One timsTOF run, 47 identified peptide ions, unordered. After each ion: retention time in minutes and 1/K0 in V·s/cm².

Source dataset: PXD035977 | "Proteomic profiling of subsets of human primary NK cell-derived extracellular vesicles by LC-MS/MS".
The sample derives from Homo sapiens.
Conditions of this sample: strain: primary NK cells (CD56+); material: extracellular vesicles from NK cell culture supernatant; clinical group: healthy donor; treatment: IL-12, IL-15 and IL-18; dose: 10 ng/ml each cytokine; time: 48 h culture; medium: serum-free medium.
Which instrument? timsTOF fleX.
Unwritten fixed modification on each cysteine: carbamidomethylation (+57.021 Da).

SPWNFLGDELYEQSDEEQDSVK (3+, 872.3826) RT 46.2 min; 1/K0 = 1.034
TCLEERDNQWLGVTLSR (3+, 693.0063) RT 29.7 min; 1/K0 = 0.945
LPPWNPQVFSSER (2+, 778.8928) RT 34.2 min; 1/K0 = 1.006
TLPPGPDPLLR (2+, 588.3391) RT 28.3 min; 1/K0 = 0.911
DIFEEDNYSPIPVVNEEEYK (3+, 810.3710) RT 44.8 min; 1/K0 = 0.935
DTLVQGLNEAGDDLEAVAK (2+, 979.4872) RT 44.2 min; 1/K0 = 1.176
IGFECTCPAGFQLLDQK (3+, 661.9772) RT 40.6 min; 1/K0 = 0.931
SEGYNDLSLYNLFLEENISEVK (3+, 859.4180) RT 56.4 min; 1/K0 = 1.069
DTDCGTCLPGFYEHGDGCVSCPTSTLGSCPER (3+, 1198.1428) RT 30.9 min; 1/K0 = 1.130
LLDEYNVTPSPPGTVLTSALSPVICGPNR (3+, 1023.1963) RT 53.7 min; 1/K0 = 1.102
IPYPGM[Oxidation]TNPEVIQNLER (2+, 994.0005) RT 31.9 min; 1/K0 = 1.156
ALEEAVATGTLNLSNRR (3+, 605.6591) RT 23.8 min; 1/K0 = 0.917
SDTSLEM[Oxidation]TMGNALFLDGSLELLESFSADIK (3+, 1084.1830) RT 65.4 min; 1/K0 = 1.180
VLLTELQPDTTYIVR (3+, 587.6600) RT 40.2 min; 1/K0 = 0.892
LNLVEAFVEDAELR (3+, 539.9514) RT 55.9 min; 1/K0 = 0.865
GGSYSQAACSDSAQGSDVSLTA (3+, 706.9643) RT 22.8 min; 1/K0 = 0.891
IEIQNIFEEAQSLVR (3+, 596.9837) RT 56.3 min; 1/K0 = 0.864
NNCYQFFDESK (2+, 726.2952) RT 22.7 min; 1/K0 = 0.981
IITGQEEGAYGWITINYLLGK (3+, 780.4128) RT 56.5 min; 1/K0 = 1.034
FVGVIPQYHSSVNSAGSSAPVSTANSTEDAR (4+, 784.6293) RT 25.5 min; 1/K0 = 1.055
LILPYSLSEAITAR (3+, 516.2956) RT 46.0 min; 1/K0 = 0.862
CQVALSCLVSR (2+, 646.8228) RT 25.8 min; 1/K0 = 0.962
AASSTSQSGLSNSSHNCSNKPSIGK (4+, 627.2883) RT 8.0 min; 1/K0 = 0.880
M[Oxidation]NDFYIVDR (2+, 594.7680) RT 23.7 min; 1/K0 = 0.900
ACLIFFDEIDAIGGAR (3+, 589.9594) RT 54.2 min; 1/K0 = 0.861
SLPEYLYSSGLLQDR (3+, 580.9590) RT 40.4 min; 1/K0 = 0.885
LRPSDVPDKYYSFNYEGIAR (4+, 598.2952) RT 28.5 min; 1/K0 = 0.891
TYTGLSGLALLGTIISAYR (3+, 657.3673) RT 62.3 min; 1/K0 = 1.002
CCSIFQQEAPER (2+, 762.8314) RT 19.0 min; 1/K0 = 0.993
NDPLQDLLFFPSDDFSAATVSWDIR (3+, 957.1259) RT 64.0 min; 1/K0 = 1.014
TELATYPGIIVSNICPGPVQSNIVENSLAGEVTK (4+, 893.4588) RT 53.9 min; 1/K0 = 0.949
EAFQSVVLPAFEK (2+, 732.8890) RT 38.6 min; 1/K0 = 1.002
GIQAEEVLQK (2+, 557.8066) RT 17.5 min; 1/K0 = 0.885
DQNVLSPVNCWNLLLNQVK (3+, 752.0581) RT 56.3 min; 1/K0 = 0.967
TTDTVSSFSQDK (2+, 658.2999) RT 12.0 min; 1/K0 = 0.943
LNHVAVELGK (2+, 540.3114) RT 12.5 min; 1/K0 = 0.894
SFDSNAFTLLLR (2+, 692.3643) RT 47.9 min; 1/K0 = 0.985
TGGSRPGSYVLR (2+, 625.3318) RT 9.8 min; 1/K0 = 0.913
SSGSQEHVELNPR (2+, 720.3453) RT 9.0 min; 1/K0 = 0.987
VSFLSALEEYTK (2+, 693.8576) RT 46.6 min; 1/K0 = 0.980
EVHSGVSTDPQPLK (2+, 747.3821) RT 11.2 min; 1/K0 = 0.974
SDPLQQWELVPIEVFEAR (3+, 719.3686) RT 60.7 min; 1/K0 = 0.971
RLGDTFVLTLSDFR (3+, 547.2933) RT 43.3 min; 1/K0 = 0.869
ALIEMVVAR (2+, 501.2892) RT 29.2 min; 1/K0 = 0.855
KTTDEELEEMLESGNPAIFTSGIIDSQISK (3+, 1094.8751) RT 56.0 min; 1/K0 = 1.121
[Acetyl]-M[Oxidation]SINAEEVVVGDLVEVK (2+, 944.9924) RT 33.4 min; 1/K0 = 1.138
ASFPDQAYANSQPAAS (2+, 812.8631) RT 22.8 min; 1/K0 = 1.045